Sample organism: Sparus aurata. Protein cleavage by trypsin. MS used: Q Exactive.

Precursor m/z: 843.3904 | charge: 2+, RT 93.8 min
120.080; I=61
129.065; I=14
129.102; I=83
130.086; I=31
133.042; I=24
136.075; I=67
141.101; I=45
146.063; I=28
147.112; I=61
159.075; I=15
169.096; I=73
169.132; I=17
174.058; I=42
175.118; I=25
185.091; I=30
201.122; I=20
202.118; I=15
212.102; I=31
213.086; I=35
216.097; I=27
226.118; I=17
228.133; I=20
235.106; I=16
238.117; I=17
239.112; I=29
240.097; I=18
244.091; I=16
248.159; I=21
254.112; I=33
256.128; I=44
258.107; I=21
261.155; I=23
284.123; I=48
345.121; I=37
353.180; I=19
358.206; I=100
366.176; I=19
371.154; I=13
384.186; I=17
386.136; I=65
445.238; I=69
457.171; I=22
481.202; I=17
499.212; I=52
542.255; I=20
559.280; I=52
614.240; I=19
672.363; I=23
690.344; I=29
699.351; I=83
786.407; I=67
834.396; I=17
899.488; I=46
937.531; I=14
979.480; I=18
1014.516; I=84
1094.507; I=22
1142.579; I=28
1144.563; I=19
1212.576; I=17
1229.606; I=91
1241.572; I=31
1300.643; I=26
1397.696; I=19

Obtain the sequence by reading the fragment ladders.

For the precursor at m/z 843.3904 in charge state 2+, the neutral mass is 1684.766 Da.

For the y series, read from the C-terminus and start from water plus a proton (19.018):
y1 147.112: +128.094 = K
y2 261.155: +114.043 = N
y3 358.206: +97.051 = P
y4 445.238: +87.032 = S
y5 559.280: +114.042 = N
y6 672.363: +113.083 = L/I
y7 786.407: +114.044 = N
y8 899.488: +113.081 = L/I
y9 1014.516: +115.028 = D
y10 1142.579: +128.063 = Q
y11 1229.606: +87.027 = S
y12 1300.643: +71.037 = A
y13 1397.696: +97.053 = P
Subtracting the last y ion from MH+: 288.08 = possibly C(+57.02) + Q

We read the b series from the N-terminus, starting from a proton (1.007):
b1 174.058: +173.051 = M with the terminal +42.01
b3 386.136: +212.078 = possibly D + P
b4 457.171: +71.035 = A

Between the cleavages of b 174.058 and y 1397.696, by the precursor mass: 115.03 = D

The peptide in the match is [Acetyl]-MDPASQDINLNSPNK, at 1684.773 Da by calculation. Telling L from I takes more than these masses.

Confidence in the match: high, 99%
Ion assignments: y1 147.112; y2 261.155; y3 358.206; y4 445.238; y5 559.280; y6 672.363; y7 786.407; y8 899.488; y9 1014.516; y10 1142.579; y11 1229.606; y12 1300.643; y13 1397.696; y13 2+ 699.351; b1 174.058; b3 386.136; b4 457.171; y1-H2O 129.102; y1-NH3 130.086; y5-NH3 542.255; y11-NH3 1212.576; y13-H2O 2+ 690.344; a1 146.063; internal PA-CO 141.101; internal AS 159.075; internal PA 169.096; internal SP 185.091; internal PN 212.102; internal DP 213.086; internal SQ 216.097; internal IN 228.133; internal PAS-H2O 238.117; internal QD 244.091; internal PAS 256.128; internal DPA 284.123; internal DPAS 371.154; internal PASQ 384.186; internal PASQD 499.212